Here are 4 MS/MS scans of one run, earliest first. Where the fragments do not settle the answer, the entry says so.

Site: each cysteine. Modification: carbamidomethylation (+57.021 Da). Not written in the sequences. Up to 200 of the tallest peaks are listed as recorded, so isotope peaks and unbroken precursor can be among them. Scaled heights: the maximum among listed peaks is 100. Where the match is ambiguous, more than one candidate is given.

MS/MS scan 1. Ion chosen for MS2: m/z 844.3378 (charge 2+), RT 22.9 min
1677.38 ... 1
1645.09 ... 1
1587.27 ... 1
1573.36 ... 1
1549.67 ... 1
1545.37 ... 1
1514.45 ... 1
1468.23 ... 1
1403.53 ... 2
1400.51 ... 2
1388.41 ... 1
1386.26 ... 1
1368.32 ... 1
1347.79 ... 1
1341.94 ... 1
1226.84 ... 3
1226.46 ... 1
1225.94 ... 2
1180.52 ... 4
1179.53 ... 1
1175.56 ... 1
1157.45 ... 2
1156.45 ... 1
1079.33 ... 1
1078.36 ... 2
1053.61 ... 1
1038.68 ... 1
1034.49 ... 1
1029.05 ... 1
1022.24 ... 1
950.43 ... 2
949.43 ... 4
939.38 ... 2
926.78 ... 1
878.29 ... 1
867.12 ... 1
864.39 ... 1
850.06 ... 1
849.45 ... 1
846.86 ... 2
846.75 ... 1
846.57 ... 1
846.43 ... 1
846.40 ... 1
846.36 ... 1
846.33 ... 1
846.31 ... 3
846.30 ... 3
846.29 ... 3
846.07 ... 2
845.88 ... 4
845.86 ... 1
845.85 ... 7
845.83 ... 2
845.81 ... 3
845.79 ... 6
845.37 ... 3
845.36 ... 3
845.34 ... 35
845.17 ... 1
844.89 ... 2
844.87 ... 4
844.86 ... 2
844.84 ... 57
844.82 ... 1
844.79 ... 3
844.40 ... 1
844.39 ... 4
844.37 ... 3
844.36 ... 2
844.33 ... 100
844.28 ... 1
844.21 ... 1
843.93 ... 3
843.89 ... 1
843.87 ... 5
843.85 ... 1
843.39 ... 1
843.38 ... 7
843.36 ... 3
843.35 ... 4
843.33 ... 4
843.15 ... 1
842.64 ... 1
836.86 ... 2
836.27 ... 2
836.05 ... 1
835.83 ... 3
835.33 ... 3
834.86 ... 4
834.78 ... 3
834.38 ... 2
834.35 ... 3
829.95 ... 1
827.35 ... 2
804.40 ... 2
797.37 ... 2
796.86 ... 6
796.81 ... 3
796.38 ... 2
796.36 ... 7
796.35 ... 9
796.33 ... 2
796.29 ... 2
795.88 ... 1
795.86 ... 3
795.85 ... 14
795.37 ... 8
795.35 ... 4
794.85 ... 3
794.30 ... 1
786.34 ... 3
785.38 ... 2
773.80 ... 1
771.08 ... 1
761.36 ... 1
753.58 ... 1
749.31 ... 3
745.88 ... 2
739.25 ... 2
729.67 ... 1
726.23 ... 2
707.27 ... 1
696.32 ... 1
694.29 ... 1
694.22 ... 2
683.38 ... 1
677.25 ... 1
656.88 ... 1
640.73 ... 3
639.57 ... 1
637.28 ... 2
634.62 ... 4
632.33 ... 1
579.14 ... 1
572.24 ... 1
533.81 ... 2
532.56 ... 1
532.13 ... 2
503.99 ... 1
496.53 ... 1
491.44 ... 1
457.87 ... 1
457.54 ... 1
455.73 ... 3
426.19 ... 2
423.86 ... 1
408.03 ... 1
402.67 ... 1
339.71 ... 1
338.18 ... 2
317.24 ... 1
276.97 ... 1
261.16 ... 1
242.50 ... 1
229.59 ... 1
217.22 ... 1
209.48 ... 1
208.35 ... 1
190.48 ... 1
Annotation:
739.25: b6
749.31: y7
795.35: precursor-H3PO4++
835.33: precursor-H2O++
835.83: precursor-H2O++ 13C
844.33: precursor++
939.38: b8
949.43: y9
950.43: y9 13C
1179.53: y11
1403.53: y13
Proposed peptide: HFGS[+79.9663]TESITDEDGGR, 90%
PTMs: phosphorylation on S4; Share of listed intensity explained: 26%; Protein match: Microtubule-associated serine/threonine-protein kinase 1 (MAST1, Q9Y2H9); Position in protein: 136-150; Precursor neutral mass: 1686.661 Da

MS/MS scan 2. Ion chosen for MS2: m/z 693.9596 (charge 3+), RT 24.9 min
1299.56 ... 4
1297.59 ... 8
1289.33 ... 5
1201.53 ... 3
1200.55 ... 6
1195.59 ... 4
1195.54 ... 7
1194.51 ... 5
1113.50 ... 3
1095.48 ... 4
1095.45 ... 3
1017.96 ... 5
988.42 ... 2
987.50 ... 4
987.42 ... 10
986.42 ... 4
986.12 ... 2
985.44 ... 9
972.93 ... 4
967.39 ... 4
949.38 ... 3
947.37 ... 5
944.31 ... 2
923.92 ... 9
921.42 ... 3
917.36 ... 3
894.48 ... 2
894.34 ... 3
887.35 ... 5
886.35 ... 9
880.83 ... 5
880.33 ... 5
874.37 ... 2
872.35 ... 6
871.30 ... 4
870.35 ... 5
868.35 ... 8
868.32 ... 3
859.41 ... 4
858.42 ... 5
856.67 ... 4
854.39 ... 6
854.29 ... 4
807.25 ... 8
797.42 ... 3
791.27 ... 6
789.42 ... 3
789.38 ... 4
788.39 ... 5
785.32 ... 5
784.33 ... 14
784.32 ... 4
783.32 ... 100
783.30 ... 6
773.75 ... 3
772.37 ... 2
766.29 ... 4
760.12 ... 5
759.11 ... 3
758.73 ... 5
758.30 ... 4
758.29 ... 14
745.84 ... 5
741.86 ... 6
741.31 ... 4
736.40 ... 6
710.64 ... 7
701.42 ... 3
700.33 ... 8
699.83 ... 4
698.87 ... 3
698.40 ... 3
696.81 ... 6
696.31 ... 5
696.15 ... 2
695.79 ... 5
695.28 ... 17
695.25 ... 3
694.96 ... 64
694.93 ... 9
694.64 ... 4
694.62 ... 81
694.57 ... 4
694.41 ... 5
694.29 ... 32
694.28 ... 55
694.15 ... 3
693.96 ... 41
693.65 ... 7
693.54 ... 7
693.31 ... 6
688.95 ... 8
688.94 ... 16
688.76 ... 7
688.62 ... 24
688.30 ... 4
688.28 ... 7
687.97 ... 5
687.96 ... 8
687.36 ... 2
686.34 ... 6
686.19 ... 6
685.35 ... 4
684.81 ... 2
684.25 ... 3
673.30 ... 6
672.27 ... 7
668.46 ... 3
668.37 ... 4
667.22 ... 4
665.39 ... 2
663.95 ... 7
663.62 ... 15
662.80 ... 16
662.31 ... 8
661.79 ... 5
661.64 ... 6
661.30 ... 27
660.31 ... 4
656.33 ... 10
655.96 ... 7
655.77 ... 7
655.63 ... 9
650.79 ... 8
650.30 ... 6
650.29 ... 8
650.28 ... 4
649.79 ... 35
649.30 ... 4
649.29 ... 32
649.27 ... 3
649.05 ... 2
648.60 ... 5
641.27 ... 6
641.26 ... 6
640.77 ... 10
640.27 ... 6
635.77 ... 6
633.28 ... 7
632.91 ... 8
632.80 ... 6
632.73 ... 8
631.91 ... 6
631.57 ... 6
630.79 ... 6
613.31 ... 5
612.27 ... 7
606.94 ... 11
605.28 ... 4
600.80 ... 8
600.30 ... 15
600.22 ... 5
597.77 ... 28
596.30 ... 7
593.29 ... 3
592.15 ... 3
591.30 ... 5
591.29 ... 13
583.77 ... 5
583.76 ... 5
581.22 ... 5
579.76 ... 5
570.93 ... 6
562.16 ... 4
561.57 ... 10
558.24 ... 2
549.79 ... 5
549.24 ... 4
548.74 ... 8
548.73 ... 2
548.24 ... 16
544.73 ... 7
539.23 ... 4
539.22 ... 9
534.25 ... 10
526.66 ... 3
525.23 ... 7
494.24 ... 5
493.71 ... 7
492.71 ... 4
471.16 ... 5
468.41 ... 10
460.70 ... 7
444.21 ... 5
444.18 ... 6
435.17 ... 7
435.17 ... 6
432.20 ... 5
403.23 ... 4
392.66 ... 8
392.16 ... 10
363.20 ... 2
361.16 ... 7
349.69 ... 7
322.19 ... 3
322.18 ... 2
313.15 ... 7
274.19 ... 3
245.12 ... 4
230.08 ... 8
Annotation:
245.12: y2-NH3
361.16: b4-H3PO4
363.20: y3
392.16: b7++
435.17: y7-NH3++
494.24: y4
539.23: b10-H2O++
548.24: b10++
548.73: y9-NH3++
548.74: b10++ 13C
549.24: b10++ 13C2
591.29: y5
597.77: b11++
600.30: y11-H3PO4++
600.80: y11-H3PO4++ 13C
640.27: y11-H2O++
640.77: y11-NH3++
641.27: y11-NH3++ 13C
649.29: y11++
649.79: y11++ 13C
650.29: y11++ 13C2
650.79: y11++ 13C3
660.31: y6-H3PO4
661.30: precursor-H3PO4+++
661.64: precursor-H3PO4+++ 13C
661.79: b12++
667.22: b6-NH3
684.25: b6
685.35: b7-H3PO4
687.96: precursor-H2O+++
688.28: precursor-NH3+++
688.30: precursor-H2O+++ 13C
693.96: precursor+++
694.29: precursor+++ 13C
696.31: b13-H3PO4++
696.81: b13-H3PO4++ 13C
758.29: y6
766.29: b7-NH3
783.32: b7
784.32: b7 13C
785.32: b14-NH3++
868.35: y7-H2O
886.35: y7
887.35: y7 13C
949.38: b9-H2O
967.39: b9
985.44: y8
1095.45: b10
1113.50: y9
1194.51: b11
Proposed peptide: GPHS[+79.9663]PQVPSQVQS[+79.9663]PMTSR, 90%
PTMs: phosphorylation on S4 and phosphorylation on S13; Share of listed intensity explained: 36%; Protein match: Signal-induced proliferation-associated 1-like protein 1 (SIPA1L1, O43166); Position in protein: 1075-1092; Precursor neutral mass: 2078.857 Da

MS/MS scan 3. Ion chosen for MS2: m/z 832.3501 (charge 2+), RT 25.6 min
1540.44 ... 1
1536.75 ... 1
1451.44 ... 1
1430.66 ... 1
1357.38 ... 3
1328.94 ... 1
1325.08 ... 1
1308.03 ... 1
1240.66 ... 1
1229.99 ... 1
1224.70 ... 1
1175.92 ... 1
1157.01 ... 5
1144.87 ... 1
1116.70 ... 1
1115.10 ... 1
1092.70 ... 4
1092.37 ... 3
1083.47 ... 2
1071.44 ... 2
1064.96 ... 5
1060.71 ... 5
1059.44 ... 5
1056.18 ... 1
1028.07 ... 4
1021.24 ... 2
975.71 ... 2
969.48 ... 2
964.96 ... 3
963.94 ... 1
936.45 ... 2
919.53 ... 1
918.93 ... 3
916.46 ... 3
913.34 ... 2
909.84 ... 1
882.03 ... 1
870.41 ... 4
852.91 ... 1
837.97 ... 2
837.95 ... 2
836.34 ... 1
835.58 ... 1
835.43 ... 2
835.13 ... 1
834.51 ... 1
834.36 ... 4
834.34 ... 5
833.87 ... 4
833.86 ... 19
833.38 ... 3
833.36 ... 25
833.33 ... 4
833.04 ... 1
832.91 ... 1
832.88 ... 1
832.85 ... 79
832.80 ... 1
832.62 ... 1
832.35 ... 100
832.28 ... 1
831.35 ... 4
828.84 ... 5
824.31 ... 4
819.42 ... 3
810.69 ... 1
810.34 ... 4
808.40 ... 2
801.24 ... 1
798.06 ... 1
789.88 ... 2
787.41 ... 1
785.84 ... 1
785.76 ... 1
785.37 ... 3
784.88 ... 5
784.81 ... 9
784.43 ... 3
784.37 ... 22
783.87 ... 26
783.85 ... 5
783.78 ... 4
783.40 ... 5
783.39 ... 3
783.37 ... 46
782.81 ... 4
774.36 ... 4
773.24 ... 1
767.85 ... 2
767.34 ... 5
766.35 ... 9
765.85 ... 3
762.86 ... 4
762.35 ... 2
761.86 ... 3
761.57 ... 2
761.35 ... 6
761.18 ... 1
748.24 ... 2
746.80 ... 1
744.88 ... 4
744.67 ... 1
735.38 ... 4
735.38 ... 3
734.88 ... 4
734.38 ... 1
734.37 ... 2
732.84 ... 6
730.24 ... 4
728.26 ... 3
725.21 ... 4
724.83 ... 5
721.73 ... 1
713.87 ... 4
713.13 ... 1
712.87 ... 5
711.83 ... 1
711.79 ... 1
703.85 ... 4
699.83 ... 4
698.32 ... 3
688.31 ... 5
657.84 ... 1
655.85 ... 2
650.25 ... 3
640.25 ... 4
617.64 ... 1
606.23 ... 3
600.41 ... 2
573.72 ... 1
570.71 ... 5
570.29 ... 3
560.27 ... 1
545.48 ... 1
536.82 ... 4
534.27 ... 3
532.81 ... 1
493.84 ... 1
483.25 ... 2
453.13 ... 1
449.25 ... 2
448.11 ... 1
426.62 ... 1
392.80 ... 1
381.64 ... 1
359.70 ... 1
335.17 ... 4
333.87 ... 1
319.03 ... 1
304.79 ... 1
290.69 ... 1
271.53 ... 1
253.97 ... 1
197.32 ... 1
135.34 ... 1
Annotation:
335.17: y3
453.13: b4
483.25: b5-H3PO4
650.25: b6-H3PO4
698.32: y12++
732.84: y13-H3PO4++
748.24: b6
783.37: precursor-H3PO4++
819.42: y7
832.35: precursor++
832.85: precursor++ 13C
916.46: y8
1083.47: y9
Proposed peptide: TS[+79.9663]PSKS[+79.9663]PFLHSGMK, 90%; T[+79.9663]SPSKS[+79.9663]PFLHSGMK, 5%
PTMs: phosphorylation on S2 and phosphorylation on S6; Share of listed intensity explained: 38%; Protein match: AT-rich interactive domain-containing protein 1A (ARID1A, O14497); Position in protein: 1599-1612; Precursor neutral mass: 1662.686 Da

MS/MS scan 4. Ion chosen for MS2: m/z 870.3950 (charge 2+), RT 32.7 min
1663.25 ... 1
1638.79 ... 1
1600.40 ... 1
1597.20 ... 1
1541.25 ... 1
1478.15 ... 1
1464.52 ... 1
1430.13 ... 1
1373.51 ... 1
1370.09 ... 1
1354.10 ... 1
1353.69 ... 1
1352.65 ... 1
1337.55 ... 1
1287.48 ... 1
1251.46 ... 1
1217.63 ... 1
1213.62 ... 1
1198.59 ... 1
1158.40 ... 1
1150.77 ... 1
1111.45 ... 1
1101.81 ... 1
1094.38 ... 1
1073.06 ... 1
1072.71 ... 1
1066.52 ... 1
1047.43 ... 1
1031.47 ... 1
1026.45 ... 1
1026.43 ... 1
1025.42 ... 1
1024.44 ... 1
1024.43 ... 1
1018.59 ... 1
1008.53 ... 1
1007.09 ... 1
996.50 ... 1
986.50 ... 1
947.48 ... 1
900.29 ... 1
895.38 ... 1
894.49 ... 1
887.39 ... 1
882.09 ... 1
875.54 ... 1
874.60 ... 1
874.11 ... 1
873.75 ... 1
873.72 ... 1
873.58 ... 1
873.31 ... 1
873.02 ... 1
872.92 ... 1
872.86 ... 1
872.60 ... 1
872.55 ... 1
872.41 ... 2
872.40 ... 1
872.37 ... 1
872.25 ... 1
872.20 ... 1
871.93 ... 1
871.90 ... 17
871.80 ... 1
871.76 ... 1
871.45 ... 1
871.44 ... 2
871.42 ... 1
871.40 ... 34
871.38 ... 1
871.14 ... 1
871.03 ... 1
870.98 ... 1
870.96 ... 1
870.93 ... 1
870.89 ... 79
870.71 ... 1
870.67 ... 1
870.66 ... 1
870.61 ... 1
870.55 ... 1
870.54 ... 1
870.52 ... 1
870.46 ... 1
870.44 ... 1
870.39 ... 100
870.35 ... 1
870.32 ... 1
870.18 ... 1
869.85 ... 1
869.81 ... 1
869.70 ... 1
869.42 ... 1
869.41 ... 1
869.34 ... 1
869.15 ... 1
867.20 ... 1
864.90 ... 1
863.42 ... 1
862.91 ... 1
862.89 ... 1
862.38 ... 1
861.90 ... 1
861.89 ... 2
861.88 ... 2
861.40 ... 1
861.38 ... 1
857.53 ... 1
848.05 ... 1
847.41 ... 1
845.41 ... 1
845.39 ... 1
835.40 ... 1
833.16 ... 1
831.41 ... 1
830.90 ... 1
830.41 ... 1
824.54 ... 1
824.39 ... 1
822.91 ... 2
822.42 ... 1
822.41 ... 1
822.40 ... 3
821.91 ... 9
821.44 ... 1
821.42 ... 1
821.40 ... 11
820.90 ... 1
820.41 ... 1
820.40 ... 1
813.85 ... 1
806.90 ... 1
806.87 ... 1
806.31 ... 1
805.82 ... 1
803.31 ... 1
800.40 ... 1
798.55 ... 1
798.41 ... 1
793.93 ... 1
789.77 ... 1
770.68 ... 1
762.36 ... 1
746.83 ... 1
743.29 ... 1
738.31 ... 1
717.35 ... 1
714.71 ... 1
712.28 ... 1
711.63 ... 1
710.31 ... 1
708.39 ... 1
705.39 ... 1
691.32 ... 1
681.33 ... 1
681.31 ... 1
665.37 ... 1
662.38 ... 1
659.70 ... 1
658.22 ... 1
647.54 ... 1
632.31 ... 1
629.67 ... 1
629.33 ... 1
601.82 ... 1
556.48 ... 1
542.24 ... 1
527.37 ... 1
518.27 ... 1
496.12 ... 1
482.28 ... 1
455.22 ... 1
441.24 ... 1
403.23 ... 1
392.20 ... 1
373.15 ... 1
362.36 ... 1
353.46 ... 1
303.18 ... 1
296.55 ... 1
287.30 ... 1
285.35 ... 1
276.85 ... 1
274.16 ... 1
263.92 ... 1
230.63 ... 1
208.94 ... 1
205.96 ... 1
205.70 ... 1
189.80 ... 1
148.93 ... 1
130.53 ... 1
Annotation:
403.23: y3
629.33: y5
821.40: precursor-H3PO4++
821.91: precursor-H3PO4++ 13C
822.40: precursor-H3PO4++ 13C2
822.41: precursor-H3PO4++ 13C2
822.91: precursor-H3PO4++ 13C3
845.39: y7
861.38: precursor-H2O++
861.88: precursor-NH3++
862.38: precursor-NH3++ 13C
862.89: precursor-NH3++ 13C2
870.39: precursor++
895.38: b7
1024.43: b8
1031.47: y8
1111.45: b9
1337.55: b11
1352.65: b12-H3PO4
Proposed peptide: TRNS[+79.9663]GIWESPELDR, 65%; T[+79.9663]RNSGIWESPELDR, 25%
Protein match: Rho guanine nucleotide exchange factor 11 (ARHGEF11, O15085); Position in protein: 1292-1305; Precursor neutral mass: 1738.775 Da

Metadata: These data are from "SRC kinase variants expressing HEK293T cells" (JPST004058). The sample derives from Homo sapiens. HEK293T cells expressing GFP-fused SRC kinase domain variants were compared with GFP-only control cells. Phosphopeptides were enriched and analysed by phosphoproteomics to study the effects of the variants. Experimental condition: strain: HEK293T; material: cell lysate; extract: TiO2 phosphopeptide enrichment; genotype: GFP only (control). The peptides result from digestion with trypsin.